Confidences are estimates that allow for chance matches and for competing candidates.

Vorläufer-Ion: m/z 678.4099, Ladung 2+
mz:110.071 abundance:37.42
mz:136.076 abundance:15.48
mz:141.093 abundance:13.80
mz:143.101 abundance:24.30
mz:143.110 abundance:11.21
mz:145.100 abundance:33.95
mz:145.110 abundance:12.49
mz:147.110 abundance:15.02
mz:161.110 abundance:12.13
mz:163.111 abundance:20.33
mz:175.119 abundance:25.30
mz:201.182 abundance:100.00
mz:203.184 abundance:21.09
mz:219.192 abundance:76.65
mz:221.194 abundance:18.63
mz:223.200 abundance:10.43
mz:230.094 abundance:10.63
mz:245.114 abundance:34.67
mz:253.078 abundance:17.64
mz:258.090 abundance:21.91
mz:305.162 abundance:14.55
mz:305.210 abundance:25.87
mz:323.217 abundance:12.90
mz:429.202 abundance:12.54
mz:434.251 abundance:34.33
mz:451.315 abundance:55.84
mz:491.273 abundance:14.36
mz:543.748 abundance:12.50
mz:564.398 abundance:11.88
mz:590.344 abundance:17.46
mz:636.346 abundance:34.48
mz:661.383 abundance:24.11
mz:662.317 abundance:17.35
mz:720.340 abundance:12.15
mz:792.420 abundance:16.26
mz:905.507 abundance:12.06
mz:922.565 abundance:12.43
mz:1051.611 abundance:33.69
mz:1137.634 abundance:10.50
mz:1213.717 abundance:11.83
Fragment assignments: 451.315 is y1 +K[iTRAQ8plex] | 564.398 is y2 +L | 922.565 is y6 | 434.251 is b1 +[iTRAQ8plex]-E | 491.273 is b2 +G | 590.344 is b3 +V | 661.383 is b4 +A | 792.420 is b5 +M | 905.507 is b6 +L | 305.210 is intact tag
Interpretation: [iTRAQ8plex]-EGVAMLK[iTRAQ8plex]
Posterior probability: 99%
Molecular formula: C46[13C]14H106N14[15N]2O16S
Share of listed intensity explained: 24%
Backbone bonds with an ion: 6 of 6
Stretches of unproven order: none

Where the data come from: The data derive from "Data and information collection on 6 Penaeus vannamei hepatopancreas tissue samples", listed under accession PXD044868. The material is from Penaeus vannamei. Sample details: material: hepatopancreas; treatment: white spot syndrome virus infection; time: 12 h post infection. The protein sample was treated with trypsin for digestion. Measurements were performed with Q Exactive HF as the instrument.